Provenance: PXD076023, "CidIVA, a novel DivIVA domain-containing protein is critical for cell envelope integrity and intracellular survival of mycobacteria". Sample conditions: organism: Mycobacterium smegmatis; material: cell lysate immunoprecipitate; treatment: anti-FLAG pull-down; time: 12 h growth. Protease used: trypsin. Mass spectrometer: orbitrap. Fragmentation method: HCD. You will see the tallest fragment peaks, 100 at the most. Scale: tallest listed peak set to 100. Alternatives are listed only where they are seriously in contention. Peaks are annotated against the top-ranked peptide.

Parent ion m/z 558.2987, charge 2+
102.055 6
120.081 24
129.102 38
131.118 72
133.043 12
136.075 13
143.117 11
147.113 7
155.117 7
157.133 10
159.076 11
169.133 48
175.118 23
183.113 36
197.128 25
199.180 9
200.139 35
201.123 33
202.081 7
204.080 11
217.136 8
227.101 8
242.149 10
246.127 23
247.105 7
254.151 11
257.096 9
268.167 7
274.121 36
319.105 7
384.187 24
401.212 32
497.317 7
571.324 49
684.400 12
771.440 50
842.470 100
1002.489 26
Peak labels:
Imm-E 102.055
Imm-C(cam) 133.043
internal-AS 159.076
y1 175.118
internal-SL-18 183.113
internal-SL 201.123
internal-PE 227.101
a2 246.127
internal-GLP 268.167
b2 274.121
internal-C(+57.02)AS 319.105
y3-17 384.187
y3 401.212
y5 571.324
y6 684.400
y7 771.440
y8 842.470
y9 1002.489
Possible peptides: {"IC(+57.02)ASLGLPER": "very high"}
Formula: C47H82N14O15S
Share of listed intensity explained: 57%
Backbone bonds with an ion: 7 of 9
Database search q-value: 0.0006
Observed mass: 1114.583 Da